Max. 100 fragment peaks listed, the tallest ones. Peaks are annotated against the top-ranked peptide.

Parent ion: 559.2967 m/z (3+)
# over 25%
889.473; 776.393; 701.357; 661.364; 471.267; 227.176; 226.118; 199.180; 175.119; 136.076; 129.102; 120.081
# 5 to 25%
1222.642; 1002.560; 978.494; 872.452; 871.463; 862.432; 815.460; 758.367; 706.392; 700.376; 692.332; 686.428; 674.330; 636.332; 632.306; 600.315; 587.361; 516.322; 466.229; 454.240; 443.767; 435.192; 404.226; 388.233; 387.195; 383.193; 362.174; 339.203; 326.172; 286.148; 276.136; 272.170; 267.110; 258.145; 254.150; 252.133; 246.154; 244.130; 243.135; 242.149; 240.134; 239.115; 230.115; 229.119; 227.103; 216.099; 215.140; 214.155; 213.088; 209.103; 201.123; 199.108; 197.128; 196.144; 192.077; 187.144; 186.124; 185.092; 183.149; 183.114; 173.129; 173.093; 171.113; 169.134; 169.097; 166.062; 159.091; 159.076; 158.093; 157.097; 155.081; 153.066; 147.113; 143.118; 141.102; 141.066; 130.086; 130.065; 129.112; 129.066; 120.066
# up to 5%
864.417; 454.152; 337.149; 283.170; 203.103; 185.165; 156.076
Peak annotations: imm. R at 129.112 | y(1)-NH3 at 158.093 | y(1) at 175.119 | b(2) at 209.103 | y(2) at 246.154 | b(4) at 435.192 | y(4)-NH3 at 454.240 | y(4) at 471.267 | y(5) at 600.315 | b(7)-H2O at 674.330 | b(7) at 692.332 | y(6) at 701.357 | b(9) at 862.432 | y(8) at 871.463
Best match: AHPEVGTIGLTEPQAR [99%]
Modifications: none
Elemental formula: C72H118N22O24
Monoisotopic mass: 1674.8689 Da
Error: -0.4 ppm
Explained intensity: 20%
Backbone bonds with an ion: 10 of 15
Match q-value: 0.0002
Precursor neutral mass: 1674.868 Da
Specificity: one end was not made by the enzyme
Residues whose order the peaks leave open: A1-H2, P3-E4, V5-T7, P13-Q14

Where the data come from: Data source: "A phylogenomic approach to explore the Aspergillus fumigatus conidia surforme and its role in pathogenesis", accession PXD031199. Digested with trypsin. MS/MS acquired on Q Exactive HF.